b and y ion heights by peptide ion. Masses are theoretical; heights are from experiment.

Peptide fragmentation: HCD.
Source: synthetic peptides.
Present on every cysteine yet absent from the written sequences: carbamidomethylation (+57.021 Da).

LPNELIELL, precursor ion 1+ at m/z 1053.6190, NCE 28
• 211.144 → 4 b2+;
• 245.186 → 2 y2+;
• 325.187 → 5 b3+;
• 374.229 → 1 y3+;
• 454.230 → 91 b4+;
• 567.314 → 100 b5+;
• 680.398 → 48 b6+;
• 809.440 → 71 b7+;
• 922.524 → 28 b8+;
• 940.535 → 6 y8+

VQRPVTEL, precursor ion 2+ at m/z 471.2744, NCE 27
• 132.102 → 60 y1+;
• 228.134 → 16 b2+;
• 261.145 → 8 y2+;
• 290.682 → 7 b5++;
• 341.206 → 18 b6++;
• 362.192 → 9 y3+;
• 384.235 → 34 b3+;
• 405.727 → 24 b7++;
• 421.740 → 2 y7++;
• 481.288 → 4 b4+;
• 558.313 → 10 y5+;
• 580.357 → 58 b5+;
• 681.404 → 73 b6+;
• 714.414 → 42 y6+;
• 810.447 → 100 b7+;
• 842.473 → 23 y7+

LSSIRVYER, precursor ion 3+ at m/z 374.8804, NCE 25
• 175.119 → 3 y1+;
• 201.123 → 2 b2+;
• 418.243 → 2 y6++;
• 461.759 → 32 y7++;
• 505.275 → 100 y8++;
• 566.293 → 1 y4+

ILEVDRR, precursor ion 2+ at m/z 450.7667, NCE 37
• 175.119 → 100 y1+;
• 227.175 → 40 b2+;
• 273.161 → 29 y4++;
• 331.220 → 50 y2+;
• 337.683 → 17 y5++;
• 356.218 → 14 b3+;
• 394.225 → 71 y6++;
• 446.247 → 5 y3+;
• 545.315 → 9 y4+;
• 570.313 → 2 b5+;
• 674.358 → 13 y5+;
• 726.414 → 4 b6+;
• 787.442 → 9 y6+

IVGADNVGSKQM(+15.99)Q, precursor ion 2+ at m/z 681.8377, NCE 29
• 147.076 → 20 y1+;
• 213.160 → 58 b2+;
• 270.181 → 32 b3+;
• 294.112 → 20 y2+;
• 341.218 → 10 b4+;
• 397.197 → 1 y7++;
• 422.170 → 11 y3+;
• 456.245 → 10 b5+;
• 511.732 → 1 y9++;
• 550.265 → 14 y4+;
• 570.288 → 8 b6+;
• 575.761 → 8 y11++;
• 608.803 → 3 b12++;
• 625.296 → 13 y12++;
• 637.297 → 15 y5+;
• 669.357 → 12 b7+;
• 694.319 → 100 y6+;
• 793.387 → 15 y7+;
• 907.430 → 12 y8+;
• 941.505 → 2 b10+;
• 1022.457 → 15 y9+;
• 1069.564 → 4 b11+;
• 1093.494 → 4 y10+;
• 1150.516 → 41 y11+;
• 1216.599 → 2 b12+;
• 1249.584 → 2 y12+

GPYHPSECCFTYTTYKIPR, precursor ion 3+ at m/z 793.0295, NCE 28
• 155.081 → 3 b2+;
• 272.172 → 19 y2+;
• 318.145 → 3 b3+;
• 385.256 → 6 y3+;
• 389.235 → 5 y6++;
• 439.758 → 5 y7++;
• 455.204 → 34 b4+;
• 513.351 → 11 y4+;
• 521.290 → 11 y8++;
• 571.814 → 4 y9++;
• 668.758 → 11 b11++;
• 676.414 → 13 y5+;
• 768.331 → 3 b7+;
• 777.462 → 19 y6+;
• 878.509 → 29 y7+;
• 961.942 → 100 y15++;
• 1030.472 → 5 y16++;
• 1041.573 → 23 y8+;
• 1088.392 → 4 b9+;
• 1142.620 → 17 y9+;
• 1235.461 → 9 b10+;
• 1336.509 → 5 b11+